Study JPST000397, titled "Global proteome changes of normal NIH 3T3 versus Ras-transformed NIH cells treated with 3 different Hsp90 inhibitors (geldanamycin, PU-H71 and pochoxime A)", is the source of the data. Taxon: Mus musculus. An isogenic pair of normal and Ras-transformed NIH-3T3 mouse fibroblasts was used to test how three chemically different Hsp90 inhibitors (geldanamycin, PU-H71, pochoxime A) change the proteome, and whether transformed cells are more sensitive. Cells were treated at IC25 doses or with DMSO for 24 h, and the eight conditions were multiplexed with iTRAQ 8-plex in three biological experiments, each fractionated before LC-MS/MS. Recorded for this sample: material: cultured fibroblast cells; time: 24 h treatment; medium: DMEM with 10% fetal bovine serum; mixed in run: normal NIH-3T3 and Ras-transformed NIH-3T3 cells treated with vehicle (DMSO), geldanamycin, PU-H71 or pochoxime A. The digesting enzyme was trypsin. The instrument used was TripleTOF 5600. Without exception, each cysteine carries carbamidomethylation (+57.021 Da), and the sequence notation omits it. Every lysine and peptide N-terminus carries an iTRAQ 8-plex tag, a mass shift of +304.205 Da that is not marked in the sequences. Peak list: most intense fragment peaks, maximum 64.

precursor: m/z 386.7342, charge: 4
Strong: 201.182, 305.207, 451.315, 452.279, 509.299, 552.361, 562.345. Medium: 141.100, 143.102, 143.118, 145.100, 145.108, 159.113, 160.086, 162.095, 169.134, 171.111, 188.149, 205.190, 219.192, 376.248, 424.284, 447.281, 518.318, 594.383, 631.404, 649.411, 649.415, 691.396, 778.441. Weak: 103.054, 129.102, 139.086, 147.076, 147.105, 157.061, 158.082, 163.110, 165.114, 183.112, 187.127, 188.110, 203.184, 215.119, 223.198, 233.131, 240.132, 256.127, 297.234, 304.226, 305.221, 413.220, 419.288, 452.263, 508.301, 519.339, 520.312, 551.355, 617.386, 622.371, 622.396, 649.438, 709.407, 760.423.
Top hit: FGISSVPTK (99%)
Modifications: only the fixed ones
Explained intensity: 32%
Backbone bonds with an ion: 6 of 8
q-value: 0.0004
From protein: SAP domain-containing ribonucleoprotein (Sarnp, Q9D1J3)
Position in protein: 127-135
Observed mass: 1542.908 Da
Order not fixed by the main ion series: I3-S4, S5-V6
Peak labels: {"424.284": "a1", "451.315": "y1", "452.279": "b1", "509.299": "b2", "518.318": "y7++", "552.361": "y2", "594.383": "a3", "631.404": "y3-H2O", "649.415": "y3", "709.407": "b4", "778.441": "b5-H2O"}